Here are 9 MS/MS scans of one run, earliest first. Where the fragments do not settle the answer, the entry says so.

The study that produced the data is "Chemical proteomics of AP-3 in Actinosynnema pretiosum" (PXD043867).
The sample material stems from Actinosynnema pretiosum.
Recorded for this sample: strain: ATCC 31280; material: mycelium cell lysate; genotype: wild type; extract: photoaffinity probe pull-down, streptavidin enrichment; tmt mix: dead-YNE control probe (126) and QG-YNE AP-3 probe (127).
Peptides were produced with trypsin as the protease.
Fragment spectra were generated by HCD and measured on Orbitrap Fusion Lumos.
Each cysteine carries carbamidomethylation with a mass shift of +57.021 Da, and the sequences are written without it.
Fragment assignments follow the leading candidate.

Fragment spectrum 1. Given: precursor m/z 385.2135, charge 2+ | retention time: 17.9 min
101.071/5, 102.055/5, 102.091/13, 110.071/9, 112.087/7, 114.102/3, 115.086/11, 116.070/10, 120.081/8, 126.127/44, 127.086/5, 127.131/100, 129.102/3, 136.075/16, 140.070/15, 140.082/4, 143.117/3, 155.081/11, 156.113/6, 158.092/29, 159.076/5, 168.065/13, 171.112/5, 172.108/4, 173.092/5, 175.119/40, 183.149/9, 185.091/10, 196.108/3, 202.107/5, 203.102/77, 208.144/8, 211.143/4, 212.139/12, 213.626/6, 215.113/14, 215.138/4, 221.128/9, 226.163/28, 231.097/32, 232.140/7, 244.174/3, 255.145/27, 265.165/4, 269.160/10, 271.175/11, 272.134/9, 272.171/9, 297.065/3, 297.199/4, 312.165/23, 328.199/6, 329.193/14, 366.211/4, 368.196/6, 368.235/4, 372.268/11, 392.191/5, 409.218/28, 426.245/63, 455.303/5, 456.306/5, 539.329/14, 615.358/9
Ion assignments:
102.055 → imm. E
112.087 → imm. R-NH3
127.086 → int PG-CO
155.081 → int PG
158.092 → y1-NH3
175.119 → y1
183.149 → int LP-CO
203.102 → a2
211.143 → int LP
213.626 → y4^2+
231.097 → b2
255.145 → y2-NH3
272.171 → y2
312.165 → y3-NH3
329.193 → y3
409.218 → y4-NH3
426.245 → y4
539.329 → y5
Call: TELPGPR
Confidence: high
Calculated monoisotopic mass: 768.4130 Da
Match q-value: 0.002

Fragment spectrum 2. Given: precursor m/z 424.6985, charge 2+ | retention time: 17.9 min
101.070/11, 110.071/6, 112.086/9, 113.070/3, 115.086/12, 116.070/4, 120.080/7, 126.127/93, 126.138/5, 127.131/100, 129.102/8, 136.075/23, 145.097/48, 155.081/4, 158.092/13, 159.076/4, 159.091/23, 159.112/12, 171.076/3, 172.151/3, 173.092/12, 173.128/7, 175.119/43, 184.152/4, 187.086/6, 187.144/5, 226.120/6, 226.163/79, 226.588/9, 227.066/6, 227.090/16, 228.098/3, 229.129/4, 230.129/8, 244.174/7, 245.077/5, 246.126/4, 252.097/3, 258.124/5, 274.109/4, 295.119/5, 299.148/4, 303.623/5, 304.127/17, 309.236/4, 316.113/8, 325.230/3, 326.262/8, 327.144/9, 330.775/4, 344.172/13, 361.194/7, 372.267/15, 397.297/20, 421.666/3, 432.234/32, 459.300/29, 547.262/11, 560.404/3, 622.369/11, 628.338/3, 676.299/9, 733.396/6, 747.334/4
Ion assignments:
112.086 → imm. R-NH3
145.097 → a2
155.081 → b2-H2O
158.092 → y1-NH3
159.091 → imm. W
173.092 → b2
175.119 → y1
316.113 → int AED
344.172 → y2-NH3
361.194 → y2
432.234 → y3
547.262 → y4
676.299 → y5
747.334 → y6
Call: TAEDAWR
Confidence: high
Calculated monoisotopic mass: 847.3824 Da
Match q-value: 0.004

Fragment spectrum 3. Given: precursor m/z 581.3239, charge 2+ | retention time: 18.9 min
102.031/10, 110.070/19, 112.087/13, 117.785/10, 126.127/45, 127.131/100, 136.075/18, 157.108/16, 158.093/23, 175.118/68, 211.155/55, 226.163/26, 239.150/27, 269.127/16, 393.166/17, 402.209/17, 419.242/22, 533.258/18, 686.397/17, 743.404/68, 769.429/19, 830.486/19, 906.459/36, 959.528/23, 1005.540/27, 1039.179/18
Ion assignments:
112.087 → imm. R-NH3
136.075 → imm. Y
157.108 → y1-H2O
158.093 → y1-NH3
175.118 → y1
239.150 → b2-NH3
402.209 → b3-NH3
419.242 → b3
533.258 → y5
686.397 → b6
743.404 → y7
769.429 → b7-H2O
906.459 → y8
1005.540 → y9
Call: RVYPIGTAER
Confidence: high
Calculated monoisotopic mass: 1160.6302 Da
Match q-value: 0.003

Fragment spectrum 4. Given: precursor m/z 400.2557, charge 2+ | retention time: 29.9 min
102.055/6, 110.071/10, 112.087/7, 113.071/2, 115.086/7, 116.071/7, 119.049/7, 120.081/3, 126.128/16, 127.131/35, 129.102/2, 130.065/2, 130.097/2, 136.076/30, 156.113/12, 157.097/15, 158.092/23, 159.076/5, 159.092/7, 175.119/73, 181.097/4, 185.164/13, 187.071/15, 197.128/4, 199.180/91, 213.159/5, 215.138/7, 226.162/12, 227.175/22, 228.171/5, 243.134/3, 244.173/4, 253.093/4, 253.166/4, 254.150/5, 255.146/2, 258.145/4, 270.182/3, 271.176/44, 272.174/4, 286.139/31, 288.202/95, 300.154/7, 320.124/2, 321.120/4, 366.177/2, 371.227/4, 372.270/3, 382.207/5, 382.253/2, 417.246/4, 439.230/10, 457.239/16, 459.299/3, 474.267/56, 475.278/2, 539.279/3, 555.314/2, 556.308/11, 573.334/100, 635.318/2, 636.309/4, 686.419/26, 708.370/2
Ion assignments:
102.055 → imm. E
112.087 → imm. R-NH3
129.102 → int VG-CO
157.097 → int VG
158.092 → y1-NH3
159.076 → int GE-CO
175.119 → y1
185.164 → int LV-CO
187.071 → int GE
199.180 → a2
213.159 → int LV
215.138 → int EL-CO
227.175 → b2
243.134 → int EL
270.182 → int LVG
271.176 → y2-NH3
286.139 → int VGE
288.202 → y2
300.154 → int GEL
417.246 → y3
457.239 → y4-NH3
474.267 → y4
556.308 → y5-NH3
573.334 → y5
686.419 → y6
Call: LLVGELR
Confidence: very high
Calculated monoisotopic mass: 798.4963 Da
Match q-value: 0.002

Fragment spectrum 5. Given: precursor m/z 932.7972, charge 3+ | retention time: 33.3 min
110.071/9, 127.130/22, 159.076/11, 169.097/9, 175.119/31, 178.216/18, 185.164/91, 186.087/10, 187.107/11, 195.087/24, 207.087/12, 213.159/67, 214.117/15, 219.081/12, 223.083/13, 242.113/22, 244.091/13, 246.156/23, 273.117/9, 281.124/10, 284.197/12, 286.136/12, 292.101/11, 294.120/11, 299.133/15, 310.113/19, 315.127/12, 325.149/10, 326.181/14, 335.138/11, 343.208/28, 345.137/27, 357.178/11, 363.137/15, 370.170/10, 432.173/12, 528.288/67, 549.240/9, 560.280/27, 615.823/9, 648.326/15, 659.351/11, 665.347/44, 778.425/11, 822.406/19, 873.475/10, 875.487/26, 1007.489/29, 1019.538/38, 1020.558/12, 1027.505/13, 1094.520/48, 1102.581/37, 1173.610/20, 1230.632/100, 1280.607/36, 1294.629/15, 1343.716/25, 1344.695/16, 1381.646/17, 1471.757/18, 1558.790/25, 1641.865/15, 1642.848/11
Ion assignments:
110.071 → imm. H
175.119 → y1
185.164 → a2
186.087 → int GGA
213.159 → b2
214.117 → int AAA
242.113 → int SGP
244.091 → int GAD
246.156 → y2
284.197 → b3
326.181 → y3-NH3
343.208 → y3
345.137 → int TGAD
357.178 → int ADVA
528.288 → y6
648.326 → y7-NH3
665.347 → y7
778.425 → y8
875.487 → y9
1019.538 → y11
1173.610 → y13-CH4SO
1230.632 → y14-CH4SO
1294.629 → y14
1343.716 → y15-CH4SO
Call: VIASTGADVAAAM[Oxidation]SGAIGAM[Oxidation]SGPLHGGAPAR
Confidence: high
Calculated monoisotopic mass: 2795.3694 Da
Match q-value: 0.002

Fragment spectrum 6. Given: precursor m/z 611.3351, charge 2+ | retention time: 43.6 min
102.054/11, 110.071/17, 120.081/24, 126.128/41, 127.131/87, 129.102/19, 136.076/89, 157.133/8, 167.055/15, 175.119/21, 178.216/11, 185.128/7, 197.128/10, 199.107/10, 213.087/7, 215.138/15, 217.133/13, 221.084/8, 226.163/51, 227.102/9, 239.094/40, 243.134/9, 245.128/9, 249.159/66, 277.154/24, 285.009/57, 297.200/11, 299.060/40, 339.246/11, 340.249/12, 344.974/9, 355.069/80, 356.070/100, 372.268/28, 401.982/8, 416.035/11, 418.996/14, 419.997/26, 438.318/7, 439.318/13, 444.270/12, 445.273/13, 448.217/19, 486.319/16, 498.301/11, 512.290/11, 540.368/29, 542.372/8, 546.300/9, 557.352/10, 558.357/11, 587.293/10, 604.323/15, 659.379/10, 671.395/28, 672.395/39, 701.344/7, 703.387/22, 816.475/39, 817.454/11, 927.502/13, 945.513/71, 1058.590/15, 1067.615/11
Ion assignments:
102.054 → imm. E
120.081 → imm. F
136.076 → imm. Y
249.159 → a2
277.154 → b2
448.217 → y4
498.301 → int ELVR
587.293 → y5-NH3
604.323 → y5
703.387 → y6
816.475 → y7
927.502 → y8-H2O
945.513 → y8
1058.590 → y9
Call: YLELVRPFGQ
Confidence: high
Calculated monoisotopic mass: 1220.6554 Da
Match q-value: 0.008

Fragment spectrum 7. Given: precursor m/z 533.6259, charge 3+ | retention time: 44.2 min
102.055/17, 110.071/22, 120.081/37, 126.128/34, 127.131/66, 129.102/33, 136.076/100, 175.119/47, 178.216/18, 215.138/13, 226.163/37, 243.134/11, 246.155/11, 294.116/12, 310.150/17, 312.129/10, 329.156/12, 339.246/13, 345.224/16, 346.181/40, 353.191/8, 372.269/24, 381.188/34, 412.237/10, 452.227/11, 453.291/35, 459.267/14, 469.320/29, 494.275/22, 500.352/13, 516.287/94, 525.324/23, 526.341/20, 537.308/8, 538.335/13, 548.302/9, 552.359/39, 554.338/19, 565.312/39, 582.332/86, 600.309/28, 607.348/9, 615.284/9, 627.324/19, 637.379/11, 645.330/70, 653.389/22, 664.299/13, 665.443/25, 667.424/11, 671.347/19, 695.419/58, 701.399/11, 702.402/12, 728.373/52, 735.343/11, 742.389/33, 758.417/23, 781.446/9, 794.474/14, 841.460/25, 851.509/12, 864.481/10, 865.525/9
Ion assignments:
102.055 → imm. E
110.071 → imm. H
136.076 → imm. Y
175.119 → y1
310.150 → b3
329.156 → y3-NH3
346.181 → y3
353.191 → a4
381.188 → b4
459.267 → y4
494.275 → b5
516.287 → y5
565.312 → b6
627.324 → y6-H2O
645.330 → y6
728.373 → b7
758.417 → y7
841.460 → b8
Call: ATHALAYLLEGIGNR
Confidence: very high
Calculated monoisotopic mass: 1597.8576 Da
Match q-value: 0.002

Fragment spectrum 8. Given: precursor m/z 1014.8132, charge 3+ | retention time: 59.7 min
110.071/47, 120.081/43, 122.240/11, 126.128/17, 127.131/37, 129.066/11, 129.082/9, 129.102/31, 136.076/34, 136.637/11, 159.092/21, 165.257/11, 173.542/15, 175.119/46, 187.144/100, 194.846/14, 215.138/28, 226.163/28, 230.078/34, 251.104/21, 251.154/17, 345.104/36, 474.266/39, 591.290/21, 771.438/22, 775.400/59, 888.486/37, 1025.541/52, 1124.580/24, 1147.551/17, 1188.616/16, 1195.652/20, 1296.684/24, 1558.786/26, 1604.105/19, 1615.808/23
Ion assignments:
110.071 → imm. H
120.081 → imm. F
129.066 → int GA
136.076 → imm. Y
175.119 → y1
187.144 → a2
215.138 → b2
230.078 → int DN
345.104 → int DND
474.266 → y4
775.400 → y7
888.486 → y8
1025.541 → y9
1195.652 → y11
1296.684 → y12
1558.786 → y14
1615.808 → y15
Call: TIDNDLGATDYTFGFDTAVHIATEAIDR
Confidence: high
Calculated monoisotopic mass: 3041.4254 Da
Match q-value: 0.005

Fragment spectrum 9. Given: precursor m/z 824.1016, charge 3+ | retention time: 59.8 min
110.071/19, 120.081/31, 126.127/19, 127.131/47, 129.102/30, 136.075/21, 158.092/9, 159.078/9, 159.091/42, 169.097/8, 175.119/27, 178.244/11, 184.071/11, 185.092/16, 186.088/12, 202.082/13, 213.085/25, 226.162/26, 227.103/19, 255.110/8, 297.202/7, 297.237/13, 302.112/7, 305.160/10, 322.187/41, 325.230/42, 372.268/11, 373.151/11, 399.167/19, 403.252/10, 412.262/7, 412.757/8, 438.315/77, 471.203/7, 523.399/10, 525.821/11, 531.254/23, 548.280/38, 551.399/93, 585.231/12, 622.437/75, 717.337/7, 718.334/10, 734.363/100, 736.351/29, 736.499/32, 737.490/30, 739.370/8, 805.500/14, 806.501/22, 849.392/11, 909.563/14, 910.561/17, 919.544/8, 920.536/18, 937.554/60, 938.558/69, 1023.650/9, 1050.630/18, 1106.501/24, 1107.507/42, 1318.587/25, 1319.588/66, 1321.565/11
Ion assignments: no ion series assigned
Call: none found